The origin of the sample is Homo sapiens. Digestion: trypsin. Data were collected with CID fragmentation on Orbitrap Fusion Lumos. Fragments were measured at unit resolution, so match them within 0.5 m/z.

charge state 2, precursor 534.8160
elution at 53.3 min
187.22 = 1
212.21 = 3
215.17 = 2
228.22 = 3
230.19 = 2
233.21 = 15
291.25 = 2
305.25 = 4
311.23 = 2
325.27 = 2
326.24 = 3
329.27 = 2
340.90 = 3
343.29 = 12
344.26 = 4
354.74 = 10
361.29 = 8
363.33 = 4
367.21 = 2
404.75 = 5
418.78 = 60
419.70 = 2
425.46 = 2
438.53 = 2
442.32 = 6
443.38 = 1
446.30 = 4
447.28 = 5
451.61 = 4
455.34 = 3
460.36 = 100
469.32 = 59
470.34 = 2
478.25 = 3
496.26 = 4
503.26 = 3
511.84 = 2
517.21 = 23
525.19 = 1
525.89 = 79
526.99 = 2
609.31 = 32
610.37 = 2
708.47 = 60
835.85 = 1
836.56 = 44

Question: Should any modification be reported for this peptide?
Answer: Yes. What should be reported: a TMT 6/10/11-plex tag on the N-terminus.

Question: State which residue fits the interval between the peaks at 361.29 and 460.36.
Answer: A difference of 99.07 is observed; it matches valine (V), residue mass 99.07.

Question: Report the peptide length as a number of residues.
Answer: The peptide has 7 residues.

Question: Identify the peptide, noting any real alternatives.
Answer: {"[TMT6plex]-HEIVQTL": "99%"}

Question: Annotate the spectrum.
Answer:
233.21  y2
343.29  y3-H2O
354.74  b4++
361.29  y3
418.78  b5++
442.32  y4-H2O
460.36  y4
469.32  b6++
478.25  b2-H2O
496.26  b2
525.89  parent-H2O++
609.31  b3
610.37  b3 isotope
708.47  b4
836.56  b5

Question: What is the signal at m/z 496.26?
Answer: Peak at m/z 496.26, assigned b2: the first 2 residues (HE), charge 1+.